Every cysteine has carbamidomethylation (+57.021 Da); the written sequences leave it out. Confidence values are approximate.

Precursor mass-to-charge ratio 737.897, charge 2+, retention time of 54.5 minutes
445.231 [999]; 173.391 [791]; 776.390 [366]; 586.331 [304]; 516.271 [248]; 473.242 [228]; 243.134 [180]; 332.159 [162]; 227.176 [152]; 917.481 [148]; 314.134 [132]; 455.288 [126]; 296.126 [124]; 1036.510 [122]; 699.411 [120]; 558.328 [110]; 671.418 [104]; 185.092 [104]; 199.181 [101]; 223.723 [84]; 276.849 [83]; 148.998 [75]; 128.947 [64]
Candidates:
  ILMLDIPYAPSEL, 90%
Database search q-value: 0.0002 | From protein: Branched-chain-amino-acid aminotransferase (ilvE2, A0A0D8FYL4) | Protein positions: 67-79 | Species: Ferrimicrobium acidiphilum | Peptide ends: one end was not made by the enzyme | Order not shown by the fragments: M3-D5, P7-Y8, P10-L13
Peak assignments: y4 (445.231), y7 (776.390), b5 (586.331), y5 (516.271), int. LMLD (473.242), y2-H2O (243.134), int. PYA (332.159), b2 (227.176), int. PSE (314.134), int. PSE-H2O (296.126), b6 (699.411), a6 (671.418), int. PS (185.092), a2 (199.181)

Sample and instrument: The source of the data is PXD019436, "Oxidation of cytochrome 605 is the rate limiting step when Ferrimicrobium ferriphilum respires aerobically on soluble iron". The origin of the sample is Ferrimicrobium acidiphilum DSM 19497. Experimental condition: run type: fraction series; strain: DSM 19497; material: cells; fraction: basic reverse phase fraction 02. For digestion, trypsin was used. Fragment spectra were generated by HCD and measured on Orbitrap Fusion.